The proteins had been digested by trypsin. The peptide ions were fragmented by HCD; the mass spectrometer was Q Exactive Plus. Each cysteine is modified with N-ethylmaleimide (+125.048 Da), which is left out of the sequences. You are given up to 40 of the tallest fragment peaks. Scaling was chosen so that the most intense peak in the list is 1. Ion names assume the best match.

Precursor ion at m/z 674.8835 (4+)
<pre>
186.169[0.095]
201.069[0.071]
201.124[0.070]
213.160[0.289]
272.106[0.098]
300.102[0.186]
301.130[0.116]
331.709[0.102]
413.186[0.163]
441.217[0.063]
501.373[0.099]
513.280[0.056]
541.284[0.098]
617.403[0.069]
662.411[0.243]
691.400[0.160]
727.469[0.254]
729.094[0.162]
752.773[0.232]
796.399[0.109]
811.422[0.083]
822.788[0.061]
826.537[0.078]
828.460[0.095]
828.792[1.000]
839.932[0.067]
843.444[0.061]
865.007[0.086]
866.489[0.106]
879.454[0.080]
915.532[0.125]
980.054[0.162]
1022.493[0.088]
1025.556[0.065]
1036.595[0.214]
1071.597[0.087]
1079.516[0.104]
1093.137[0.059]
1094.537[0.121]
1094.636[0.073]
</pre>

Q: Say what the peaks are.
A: 501.373 = y4, 727.469 = y6 +PE, 826.537 = y7 +V, 617.403 = y11++, 865.007 = y15++, 915.532 = y16++ +T, 980.054 = y17++ +E, 1036.595 = y18++ +L, 691.400 = y18+++, 1093.137 = y19++ +I, 729.094 = y19+++, 752.773 = y20+++ +A, 828.792 = y21+++ +C, 866.489 = y22+++ +I, 213.160 = b2 +VI, 441.217 = b3 +C, 272.106 = int CA-CO, 300.102 = int CA, 413.186 = int ICA

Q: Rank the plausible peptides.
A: VICAILETHQTETGIK[+8.0142]VPEPLK[+8.0142]K[+8.0142] (99%)

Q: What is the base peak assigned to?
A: m/z 828.792 is assigned as y21+++, that is, the last 21 residues (CAILETHQTETGIKVPEPLKK), charge 3+.

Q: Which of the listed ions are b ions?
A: b2 and b3.